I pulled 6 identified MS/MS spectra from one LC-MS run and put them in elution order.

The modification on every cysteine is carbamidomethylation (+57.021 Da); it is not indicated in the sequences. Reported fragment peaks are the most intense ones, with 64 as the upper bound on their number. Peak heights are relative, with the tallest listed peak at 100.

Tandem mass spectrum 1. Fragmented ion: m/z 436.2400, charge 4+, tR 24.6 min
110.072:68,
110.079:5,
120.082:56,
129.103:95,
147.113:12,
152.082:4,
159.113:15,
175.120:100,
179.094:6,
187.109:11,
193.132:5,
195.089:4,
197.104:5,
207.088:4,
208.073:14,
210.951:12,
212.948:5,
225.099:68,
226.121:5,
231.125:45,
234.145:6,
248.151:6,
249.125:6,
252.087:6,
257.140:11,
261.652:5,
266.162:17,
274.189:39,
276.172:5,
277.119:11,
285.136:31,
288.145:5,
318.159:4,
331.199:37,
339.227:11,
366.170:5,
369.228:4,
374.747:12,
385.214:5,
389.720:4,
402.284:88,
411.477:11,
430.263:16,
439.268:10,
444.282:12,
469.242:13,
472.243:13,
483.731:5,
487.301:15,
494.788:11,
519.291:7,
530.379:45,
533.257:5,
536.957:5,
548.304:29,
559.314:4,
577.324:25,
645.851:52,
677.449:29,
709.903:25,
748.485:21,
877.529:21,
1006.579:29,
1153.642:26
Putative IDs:
  VSHKHFEEAFKKVR	0.90
Peak assignments:
y(1) 175.12
y(3) 402.28
imm(H) 110.07
int SH 225.10
imm(F) 120.08
y(10)^2 645.85
y(4) 530.38
y(2) 274.19
int HF 285.14
y(13)^3 548.30
y(8) 1006.58
y(5) 677.45
y(9) 1153.64
y(9)^2 577.32
y(11)^2 709.90
y(6) 748.49
y(7) 877.53
int HK 266.16
y(7)-H2O^2 430.26
a(2) 159.11
y(6)^2 374.75
y(5)^2 339.23
y(13)^4 411.48
y(8)-H2O^2 494.79
int FE 277.12
int HF-CO 257.14
b(2) 187.11
y(7)^2 439.27
y(12)^3 519.29
int FE-CO 249.13
y(9)^3 385.21
int FK 276.17
int SH-CO 197.10
y(3)-NH3^2 193.13
b(9)^2 533.26
int SH-H2O 207.09
y(12)^4 389.72
Apparently also in the isolation window: KNPEM(ox)EDLPSK [z=3] - y(1) 147.11, y(2) 234.15, y(3) 331.20, y(4) 444.28, b(4) 469.24, y(5) 559.31

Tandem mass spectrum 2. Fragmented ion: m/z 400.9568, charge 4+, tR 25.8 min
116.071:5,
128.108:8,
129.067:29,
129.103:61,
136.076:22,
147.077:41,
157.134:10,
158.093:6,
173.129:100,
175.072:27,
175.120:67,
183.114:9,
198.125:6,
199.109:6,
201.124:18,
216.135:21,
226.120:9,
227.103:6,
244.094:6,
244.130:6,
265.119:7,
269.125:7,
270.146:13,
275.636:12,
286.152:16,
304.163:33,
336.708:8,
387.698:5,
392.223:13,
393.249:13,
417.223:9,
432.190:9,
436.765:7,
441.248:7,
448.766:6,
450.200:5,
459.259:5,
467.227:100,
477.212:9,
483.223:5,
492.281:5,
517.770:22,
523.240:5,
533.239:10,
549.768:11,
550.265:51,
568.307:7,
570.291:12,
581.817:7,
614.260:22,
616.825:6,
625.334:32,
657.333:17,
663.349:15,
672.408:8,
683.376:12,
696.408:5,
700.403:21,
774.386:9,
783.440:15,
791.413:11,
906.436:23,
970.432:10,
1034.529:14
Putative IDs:
  SSISKKDQIM(ox)YER	0.99
Peak assignments:
y(3) 467.23
y(1) 175.12
y(4)-CH4SO 550.27
a(2) 147.08
y(2) 304.16
y(10)-CH4SO^2 625.33
b(2) 175.07
y(7)-CH4SO 906.44
imm(Y) 136.08
y(4) 614.26
y(8)-CH4SO^2 517.77
y(10)^2 657.33
y(2)-H2O 286.15
y(5)-CH4SO 663.35
y(8)-CH4SO 1034.53
b(3)-H2O 270.15
y(6)-CH4SO 791.41
y(8)^2 549.77
y(7) 970.43
y(7)-NH3^2 477.21
y(1)-NH3 158.09
y(3)-NH3 450.20
int SKKD 459.26

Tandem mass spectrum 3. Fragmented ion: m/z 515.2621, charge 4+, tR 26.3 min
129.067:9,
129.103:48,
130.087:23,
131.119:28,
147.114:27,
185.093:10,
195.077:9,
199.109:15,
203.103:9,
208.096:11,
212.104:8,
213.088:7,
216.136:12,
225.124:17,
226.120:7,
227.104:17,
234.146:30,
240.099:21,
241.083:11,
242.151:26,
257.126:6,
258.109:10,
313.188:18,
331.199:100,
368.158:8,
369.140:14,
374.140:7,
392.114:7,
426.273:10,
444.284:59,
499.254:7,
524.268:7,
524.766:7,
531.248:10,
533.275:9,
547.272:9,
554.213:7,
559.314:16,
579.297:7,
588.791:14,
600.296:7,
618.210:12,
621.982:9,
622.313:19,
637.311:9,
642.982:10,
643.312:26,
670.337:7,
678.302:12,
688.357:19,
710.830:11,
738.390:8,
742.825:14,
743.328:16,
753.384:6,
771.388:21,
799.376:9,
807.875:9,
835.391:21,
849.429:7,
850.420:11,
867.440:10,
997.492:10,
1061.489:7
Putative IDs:
  LQEQQKKNPEM(ox)EDLPSK	0.99
Peak assignments:
y(3) 331.20
y(4) 444.28
y(1)-H2O 129.10
y(2) 234.15
y(1) 147.11
y(11)-H2O^2 643.31
b(2) 242.15
y(1)-NH3 130.09
y(13)-H2O^2 771.39
y(7) 835.39
int QE-H2O 240.10
y(6) 688.36
y(3)-H2O 313.19
b(2)-NH3 225.12
int PE 227.10
y(5) 559.31
int PE-CO 199.11
int PEM(ox)ED 618.21
y(2)-H2O 216.14
y(9)^2 531.25
y(9)-CH4SO 997.49
int QE 258.11
int PS 185.09
y(4)-H2O 426.27
b(13)^2 807.88
b(6)-NH3 738.39
int NP 212.10
y(9) 1061.49
b(4) 499.25
int PEM(ox) 374.14
int M(ox)ED 392.11
int QQ 257.13

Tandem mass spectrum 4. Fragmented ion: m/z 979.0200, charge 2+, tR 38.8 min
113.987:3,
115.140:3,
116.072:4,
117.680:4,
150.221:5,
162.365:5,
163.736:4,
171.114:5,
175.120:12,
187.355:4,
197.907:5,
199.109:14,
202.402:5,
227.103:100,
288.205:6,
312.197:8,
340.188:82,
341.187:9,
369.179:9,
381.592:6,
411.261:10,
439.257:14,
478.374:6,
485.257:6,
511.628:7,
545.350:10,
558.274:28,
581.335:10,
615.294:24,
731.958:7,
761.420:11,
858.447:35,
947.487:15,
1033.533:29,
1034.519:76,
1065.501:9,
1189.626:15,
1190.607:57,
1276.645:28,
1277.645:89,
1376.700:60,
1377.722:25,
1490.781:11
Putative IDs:
  VAAPEIVSGVSGESEQ(deam)KLR	0.99
Peak assignments:
int PE 227.10
y(12) 1277.65
int PEI 340.19
y(9) 1034.52
y(13) 1376.70
y(11) 1190.61
y(16)^2 858.45
y(8) 947.49
int PE-CO 199.11
int PEIV 439.26
y(1) 175.12
y(6) 761.42
b(6) 581.34
y(4) 545.35
int AAPE 369.18
y(2) 288.21
b(2) 171.11

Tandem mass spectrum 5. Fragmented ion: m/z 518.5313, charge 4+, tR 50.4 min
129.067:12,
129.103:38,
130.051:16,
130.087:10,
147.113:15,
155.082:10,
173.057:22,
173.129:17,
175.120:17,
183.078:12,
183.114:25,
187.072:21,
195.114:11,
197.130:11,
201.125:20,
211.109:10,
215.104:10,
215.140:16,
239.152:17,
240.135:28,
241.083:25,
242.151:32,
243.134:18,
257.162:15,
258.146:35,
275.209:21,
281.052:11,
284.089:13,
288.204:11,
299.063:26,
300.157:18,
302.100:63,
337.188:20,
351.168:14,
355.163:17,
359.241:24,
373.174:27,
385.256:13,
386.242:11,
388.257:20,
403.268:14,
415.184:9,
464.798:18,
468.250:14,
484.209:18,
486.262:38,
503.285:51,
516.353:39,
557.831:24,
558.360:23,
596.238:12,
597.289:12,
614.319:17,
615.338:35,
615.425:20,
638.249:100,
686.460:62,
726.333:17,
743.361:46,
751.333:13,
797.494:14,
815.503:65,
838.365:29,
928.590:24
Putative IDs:
  KEDLQEVDGEIEAVLQKK	0.99
Peak assignments:
y(7) 815.50
int DGE 302.10
y(6) 686.46
b(6) 743.36
y(4) 516.35
b(4) 486.26
y(1)-H2O 129.10
y(11)^2 615.34
b(2) 258.15
int LQ 242.15
b(2)-H2O 240.14
b(3) 373.17
y(10)^2 557.83
y(8) 928.59
int DG 173.06
int GE 187.07
y(2) 275.21
y(5) 615.43
int EI 243.13
y(8)^2 464.80
int GEI 300.16
b(3)-H2O 355.16
b(5) 614.32
b(6)-NH3 726.33
int EI-CO 215.14
y(1) 147.11
int QK 257.16
b(4)-H2O 468.25
y(7)-H2O 797.49
y(3) 403.27
y(3)-H2O 385.26
int DGE-H2O 284.09
b(5)-NH3 597.29
y(3)-NH3 386.24
int VD 215.10
y(1)-NH3 130.09
int DGEI 415.18

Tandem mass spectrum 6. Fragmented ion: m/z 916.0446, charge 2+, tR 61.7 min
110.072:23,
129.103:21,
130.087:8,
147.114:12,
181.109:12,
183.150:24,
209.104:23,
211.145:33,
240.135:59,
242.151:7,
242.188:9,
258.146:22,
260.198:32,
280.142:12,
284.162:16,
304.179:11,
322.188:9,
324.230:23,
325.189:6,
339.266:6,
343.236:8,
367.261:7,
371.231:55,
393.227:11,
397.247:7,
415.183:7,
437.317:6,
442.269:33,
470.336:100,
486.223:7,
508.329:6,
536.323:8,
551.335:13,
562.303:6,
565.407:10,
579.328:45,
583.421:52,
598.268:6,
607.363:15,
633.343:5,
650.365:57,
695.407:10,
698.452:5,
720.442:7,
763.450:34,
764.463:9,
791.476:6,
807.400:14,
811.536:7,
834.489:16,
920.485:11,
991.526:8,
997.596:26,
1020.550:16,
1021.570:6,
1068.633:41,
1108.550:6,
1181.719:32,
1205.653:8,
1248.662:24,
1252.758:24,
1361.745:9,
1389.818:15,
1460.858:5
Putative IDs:
  (carb)-TLLAHAIAGELDLPILK	0.99
Peak assignments:
y(4) 470.34
b(2)-H2O 240.14
b(6) 650.37
b(3) 371.23
y(5) 583.42
b(5) 579.33
y(10) 1068.63
b(7) 763.45
int LP 211.15
b(4) 442.27
y(11) 1181.72
y(2) 260.20
y(9) 997.60
int LP-CO 183.15
b(12) 1248.66
y(12) 1252.76
int AH 209.10
imm(H) 110.07
int LPI 324.23
b(2) 258.15
y(1)-H2O 129.10
b(10) 1020.55
b(8) 834.49
y(13) 1389.82
a(5) 551.34
y(1) 147.11
int AHA 280.14
int AH-CO 181.11
int LAHA 393.23
y(13)^2 695.41
int LAH 322.19
y(2)-H2O 242.19
b(13) 1361.75
a(3) 343.24
y(1)-NH3 130.09
int GELD 415.18
y(7) 811.54
int IAG 242.15
int LPIL 437.32
y(14) 1460.86
y(6) 698.45

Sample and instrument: The sample was sourced from Homo sapiens. Digestion was done with trypsin. The technique used to fragment the peptides was HCD.